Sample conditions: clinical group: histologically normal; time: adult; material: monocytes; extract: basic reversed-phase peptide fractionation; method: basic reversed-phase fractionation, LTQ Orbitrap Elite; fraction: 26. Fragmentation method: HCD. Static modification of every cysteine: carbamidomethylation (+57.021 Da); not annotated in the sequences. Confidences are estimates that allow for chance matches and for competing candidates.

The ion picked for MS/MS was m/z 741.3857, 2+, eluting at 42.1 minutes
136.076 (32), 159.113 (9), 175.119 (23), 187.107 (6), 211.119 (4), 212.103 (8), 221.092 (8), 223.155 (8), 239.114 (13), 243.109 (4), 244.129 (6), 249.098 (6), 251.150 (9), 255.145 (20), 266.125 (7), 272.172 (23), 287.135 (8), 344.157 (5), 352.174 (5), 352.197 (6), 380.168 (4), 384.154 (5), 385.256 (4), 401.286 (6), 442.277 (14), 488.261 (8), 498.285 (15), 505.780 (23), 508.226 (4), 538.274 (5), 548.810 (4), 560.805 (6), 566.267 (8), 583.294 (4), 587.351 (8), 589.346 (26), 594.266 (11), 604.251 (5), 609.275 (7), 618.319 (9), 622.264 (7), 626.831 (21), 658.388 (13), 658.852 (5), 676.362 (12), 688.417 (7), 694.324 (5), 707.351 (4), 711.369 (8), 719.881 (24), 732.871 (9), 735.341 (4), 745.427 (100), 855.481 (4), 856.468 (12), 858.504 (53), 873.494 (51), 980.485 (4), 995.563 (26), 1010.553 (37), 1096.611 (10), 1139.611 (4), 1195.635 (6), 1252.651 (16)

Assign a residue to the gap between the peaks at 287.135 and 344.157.
The gap equals 57.022 and corresponds to glycine (G), which has a residue mass of 57.021.

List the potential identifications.
* (carb)-SVGGQHQGVFGLPR - near certain, 99%

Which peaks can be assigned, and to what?
175.119: y1, 272.172: y2, 385.256: y3, 442.277: y4, 589.346: y5, 688.417: y6, 873.494: y8, 1010.553: y9, 505.780: y9^2, 1195.635: y11, 1252.651: y12, 626.831: y12^2, 676.362: y13^2, 287.135: b3, 344.157: b4, 609.275: b6, 255.145: y2-NH3, 856.468: y8-NH3, 618.319: y12-NH3^2, 212.103: b2-H2O, 732.871: parent-NH3^2, 243.109: internal GGQ, 266.125: internal QH, 380.168: internal GGQH
Probable co-eluting peptide: YGYTHLSAGELLR, charge 2, m/z 740.39; its peaks: 221.092: b2, 384.154: b3, 401.286: y3, 587.351: y5, 622.264: b5, 658.388: y6, 735.341: b6, 858.504: y8, 995.563: y9, 1096.611: y10